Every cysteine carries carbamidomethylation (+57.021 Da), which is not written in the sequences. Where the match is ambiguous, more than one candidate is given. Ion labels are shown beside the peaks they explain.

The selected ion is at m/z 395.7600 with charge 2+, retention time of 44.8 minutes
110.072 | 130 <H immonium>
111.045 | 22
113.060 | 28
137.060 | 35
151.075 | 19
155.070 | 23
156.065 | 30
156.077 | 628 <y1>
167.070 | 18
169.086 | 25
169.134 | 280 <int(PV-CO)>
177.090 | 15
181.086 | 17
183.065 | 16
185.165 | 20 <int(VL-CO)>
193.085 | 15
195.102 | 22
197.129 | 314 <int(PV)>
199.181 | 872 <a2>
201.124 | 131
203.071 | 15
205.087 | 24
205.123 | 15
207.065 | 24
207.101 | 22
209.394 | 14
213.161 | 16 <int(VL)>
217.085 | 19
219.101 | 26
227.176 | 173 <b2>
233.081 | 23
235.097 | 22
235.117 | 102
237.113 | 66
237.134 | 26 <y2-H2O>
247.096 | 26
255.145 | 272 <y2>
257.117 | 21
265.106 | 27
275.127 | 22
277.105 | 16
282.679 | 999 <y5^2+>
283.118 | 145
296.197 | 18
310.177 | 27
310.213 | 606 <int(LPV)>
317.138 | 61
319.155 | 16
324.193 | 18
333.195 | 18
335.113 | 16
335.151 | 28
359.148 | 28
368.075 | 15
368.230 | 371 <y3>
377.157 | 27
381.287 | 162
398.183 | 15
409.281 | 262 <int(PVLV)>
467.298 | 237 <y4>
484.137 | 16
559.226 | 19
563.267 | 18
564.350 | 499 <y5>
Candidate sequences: {"LLPVLVH": 0.90}
Precursor error: -7.3 ppm; Matched intensity: 79%; Cleavages seen: 5 of 6; Protein: Metaxin-1 (MTX1, Q13505); Observed mass: 789.505 Da; Order not shown by the fragments: none

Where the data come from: Sample origin: Homo sapiens. The data were collected using HCD fragmentation.